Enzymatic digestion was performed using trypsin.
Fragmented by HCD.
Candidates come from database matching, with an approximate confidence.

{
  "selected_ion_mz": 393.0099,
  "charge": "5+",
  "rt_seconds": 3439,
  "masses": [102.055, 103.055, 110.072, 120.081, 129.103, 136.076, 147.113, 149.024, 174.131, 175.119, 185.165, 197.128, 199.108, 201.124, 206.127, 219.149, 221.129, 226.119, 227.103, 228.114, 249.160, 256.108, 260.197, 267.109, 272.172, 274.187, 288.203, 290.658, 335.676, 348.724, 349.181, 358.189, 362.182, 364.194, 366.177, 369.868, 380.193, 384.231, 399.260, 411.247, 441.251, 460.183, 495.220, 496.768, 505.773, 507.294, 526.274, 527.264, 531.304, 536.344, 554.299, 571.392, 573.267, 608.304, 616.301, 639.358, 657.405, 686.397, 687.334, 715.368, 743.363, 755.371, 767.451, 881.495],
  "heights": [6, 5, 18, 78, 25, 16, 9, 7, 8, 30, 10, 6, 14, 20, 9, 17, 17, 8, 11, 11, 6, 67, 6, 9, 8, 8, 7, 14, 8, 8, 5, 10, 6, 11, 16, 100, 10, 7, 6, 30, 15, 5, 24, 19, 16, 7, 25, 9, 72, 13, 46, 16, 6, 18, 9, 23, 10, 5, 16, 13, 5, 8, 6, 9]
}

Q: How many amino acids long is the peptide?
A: 16 residues.

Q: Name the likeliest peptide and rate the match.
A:
- DIHELFVPENKLDHVR: 99%

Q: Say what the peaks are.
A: 175.119 y1 +R | 274.187 y2 +V | 411.247 y3 +H | 206.127 y3(2+) | 526.274 y4 +D | 639.358 y5 +L | 767.451 y6 +K | 384.231 y6(2+) | 881.495 y7 +N | 441.251 y7(2+) | 505.773 y8(2+) +E | 554.299 y9(2+) +P | 369.868 y9(3+) | 366.177 b3 +DIH | 495.220 b4 +E | 608.304 b5 +L | 755.371 b6 +F | 496.768 y8-H2O(2+) | 201.124 a2 | 197.128 VP internal | 199.108 PE-CO internal | 227.103 PE internal | 267.109 HE internal | 362.182 IHE-H2O internal | 380.193 IHE internal | 527.264 HELF internal | 102.055 imm(E) | 110.072 imm(H) | 120.081 imm(F)